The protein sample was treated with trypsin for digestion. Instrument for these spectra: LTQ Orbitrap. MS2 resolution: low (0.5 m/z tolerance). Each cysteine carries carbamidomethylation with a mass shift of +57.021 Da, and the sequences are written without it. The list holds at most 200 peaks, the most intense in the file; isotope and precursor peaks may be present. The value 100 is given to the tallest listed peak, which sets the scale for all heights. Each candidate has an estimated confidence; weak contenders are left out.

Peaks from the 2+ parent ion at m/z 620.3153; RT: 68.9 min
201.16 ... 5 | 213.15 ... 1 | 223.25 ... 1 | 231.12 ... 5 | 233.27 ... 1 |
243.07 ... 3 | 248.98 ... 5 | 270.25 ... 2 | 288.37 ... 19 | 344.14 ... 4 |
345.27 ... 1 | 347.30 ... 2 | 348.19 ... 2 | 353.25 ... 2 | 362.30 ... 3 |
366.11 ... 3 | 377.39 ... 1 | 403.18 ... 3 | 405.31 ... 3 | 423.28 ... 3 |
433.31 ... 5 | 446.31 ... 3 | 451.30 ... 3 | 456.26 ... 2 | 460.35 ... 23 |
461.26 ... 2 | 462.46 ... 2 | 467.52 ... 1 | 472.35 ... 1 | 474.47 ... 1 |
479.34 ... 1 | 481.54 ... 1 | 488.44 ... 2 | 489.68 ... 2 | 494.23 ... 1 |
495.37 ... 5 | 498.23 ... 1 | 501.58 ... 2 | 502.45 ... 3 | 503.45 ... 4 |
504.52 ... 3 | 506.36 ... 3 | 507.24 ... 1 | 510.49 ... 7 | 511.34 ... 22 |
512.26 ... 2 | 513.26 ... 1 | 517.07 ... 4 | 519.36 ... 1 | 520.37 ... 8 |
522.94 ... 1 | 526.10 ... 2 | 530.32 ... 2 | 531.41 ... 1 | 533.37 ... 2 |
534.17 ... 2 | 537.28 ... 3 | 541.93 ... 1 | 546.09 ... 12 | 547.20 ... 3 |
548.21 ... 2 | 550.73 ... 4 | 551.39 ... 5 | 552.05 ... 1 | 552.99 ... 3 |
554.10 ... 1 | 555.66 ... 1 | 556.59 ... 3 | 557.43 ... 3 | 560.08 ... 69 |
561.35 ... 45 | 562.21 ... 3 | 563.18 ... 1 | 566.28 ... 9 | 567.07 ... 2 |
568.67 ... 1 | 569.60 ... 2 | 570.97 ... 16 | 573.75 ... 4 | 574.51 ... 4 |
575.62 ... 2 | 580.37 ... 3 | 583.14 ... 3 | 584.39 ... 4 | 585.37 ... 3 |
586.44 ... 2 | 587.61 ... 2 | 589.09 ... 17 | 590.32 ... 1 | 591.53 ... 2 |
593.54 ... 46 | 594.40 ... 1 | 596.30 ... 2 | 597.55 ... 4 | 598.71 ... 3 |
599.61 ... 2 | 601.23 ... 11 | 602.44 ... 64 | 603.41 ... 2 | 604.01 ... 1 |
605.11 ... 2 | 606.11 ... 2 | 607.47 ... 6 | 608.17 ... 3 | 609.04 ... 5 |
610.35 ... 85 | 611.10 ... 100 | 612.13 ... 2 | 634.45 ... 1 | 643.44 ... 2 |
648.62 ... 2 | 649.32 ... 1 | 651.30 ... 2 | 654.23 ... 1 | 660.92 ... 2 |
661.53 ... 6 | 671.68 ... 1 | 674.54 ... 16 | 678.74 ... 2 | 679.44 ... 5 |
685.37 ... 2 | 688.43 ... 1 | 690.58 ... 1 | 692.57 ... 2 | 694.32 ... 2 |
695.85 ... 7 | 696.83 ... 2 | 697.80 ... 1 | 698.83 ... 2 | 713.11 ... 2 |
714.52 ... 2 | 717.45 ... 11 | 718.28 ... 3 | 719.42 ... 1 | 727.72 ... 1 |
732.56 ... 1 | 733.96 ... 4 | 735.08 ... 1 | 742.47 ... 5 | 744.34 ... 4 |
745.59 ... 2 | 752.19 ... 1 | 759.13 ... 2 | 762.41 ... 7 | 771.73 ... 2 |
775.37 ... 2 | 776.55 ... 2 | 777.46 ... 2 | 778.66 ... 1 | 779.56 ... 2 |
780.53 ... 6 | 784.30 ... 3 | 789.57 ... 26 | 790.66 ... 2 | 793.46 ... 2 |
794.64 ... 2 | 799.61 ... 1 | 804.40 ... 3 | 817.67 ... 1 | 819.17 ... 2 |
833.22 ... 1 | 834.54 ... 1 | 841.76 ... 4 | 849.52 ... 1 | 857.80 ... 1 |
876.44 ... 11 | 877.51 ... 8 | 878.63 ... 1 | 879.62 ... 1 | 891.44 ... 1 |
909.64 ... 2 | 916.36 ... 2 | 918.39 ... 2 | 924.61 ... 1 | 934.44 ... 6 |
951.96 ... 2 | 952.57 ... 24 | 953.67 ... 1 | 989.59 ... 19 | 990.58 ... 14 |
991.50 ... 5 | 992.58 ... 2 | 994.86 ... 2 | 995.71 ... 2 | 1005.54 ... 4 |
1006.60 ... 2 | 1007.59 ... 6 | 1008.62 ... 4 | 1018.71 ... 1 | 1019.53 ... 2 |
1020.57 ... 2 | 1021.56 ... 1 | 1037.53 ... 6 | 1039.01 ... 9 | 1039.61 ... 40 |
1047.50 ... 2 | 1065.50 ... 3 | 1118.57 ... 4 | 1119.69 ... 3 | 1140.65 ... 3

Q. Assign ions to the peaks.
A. 403.18 [y3 +DIR], 460.35 [y4 +G], 561.35 [y5 +T], 674.54 [y6 +I], 789.57 [y7 +D], 1039.61 [y9 +SY], 1140.65 [y10 +T], 570.97 [y10^2], 201.16 [b2 +VT], 451.30 [b4 +SY], 566.28 [b5 +D], 679.44 [b6 +I], 780.53 [b7 +T], 511.34 [y9-18^2], 433.31 [b4-18], 762.41 [b7-18], 423.28 [a4], 288.37 [y2 or b3], 952.57 [y8 or b9], 611.10 [p-18^2], 461.26 [y4+i], 562.21 [y5+i], 790.66 [y7+i]

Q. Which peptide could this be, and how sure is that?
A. VTSYDITGDIR, 99%

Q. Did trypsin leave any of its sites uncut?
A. No, none.

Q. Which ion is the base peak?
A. The ion p-18^2 accounts for m/z 611.10: the whole peptide after loss of water.